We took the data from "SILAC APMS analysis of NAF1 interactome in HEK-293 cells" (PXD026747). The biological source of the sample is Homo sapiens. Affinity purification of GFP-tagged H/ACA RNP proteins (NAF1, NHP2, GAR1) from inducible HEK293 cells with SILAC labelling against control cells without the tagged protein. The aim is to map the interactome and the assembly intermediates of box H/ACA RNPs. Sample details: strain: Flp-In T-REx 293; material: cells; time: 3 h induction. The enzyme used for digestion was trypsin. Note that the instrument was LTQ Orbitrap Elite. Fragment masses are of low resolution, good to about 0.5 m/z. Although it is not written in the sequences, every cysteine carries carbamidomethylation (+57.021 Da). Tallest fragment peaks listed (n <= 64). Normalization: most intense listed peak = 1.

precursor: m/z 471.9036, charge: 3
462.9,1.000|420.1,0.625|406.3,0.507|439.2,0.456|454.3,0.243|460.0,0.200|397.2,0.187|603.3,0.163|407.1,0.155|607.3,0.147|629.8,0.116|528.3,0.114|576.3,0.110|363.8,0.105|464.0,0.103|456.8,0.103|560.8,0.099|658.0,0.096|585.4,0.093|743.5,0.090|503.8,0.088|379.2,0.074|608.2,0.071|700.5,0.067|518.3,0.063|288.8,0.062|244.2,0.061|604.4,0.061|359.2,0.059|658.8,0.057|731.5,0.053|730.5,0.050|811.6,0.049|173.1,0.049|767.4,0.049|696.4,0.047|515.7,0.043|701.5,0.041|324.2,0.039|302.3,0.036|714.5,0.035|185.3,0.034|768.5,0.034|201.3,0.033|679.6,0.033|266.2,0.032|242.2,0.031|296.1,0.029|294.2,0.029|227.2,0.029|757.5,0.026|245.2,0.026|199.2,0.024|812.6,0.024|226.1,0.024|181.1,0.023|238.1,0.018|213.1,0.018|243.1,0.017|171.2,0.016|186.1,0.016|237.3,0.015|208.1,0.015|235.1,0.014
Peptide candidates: {"VGHDGHPEYQIR(+6.02)": "secure"}
PTMs: a heavy SILAC label on R12
Formula: C55[13C]6H90N20O19
Calculated mass: 1412.6892 Da
Cleavages seen: 6 of 11
Taxon: Homo sapiens
Neutral mass: 1412.689 Da
Order taken from the database: H3-H6, Y9-I11
Peak labels:
  181.1 y1 +R(+6.02)
  585.4 y4 +YQI
  714.5 y5 +E
  811.6 y6 +P
  406.3 y6²⁺
  629.8 y10²⁺
  420.1 y10³⁺
  658.0 y11²⁺ +G
  439.2 y11³⁺
  603.3 b6
  302.3 b6²⁺
  700.5 b7 +P
  696.4 y5-H2O
  397.2 y6-H2O²⁺
  266.2 a3
  560.8 b10²⁺ or y9²⁺
  604.4 b6 13C
  812.6 y6 13C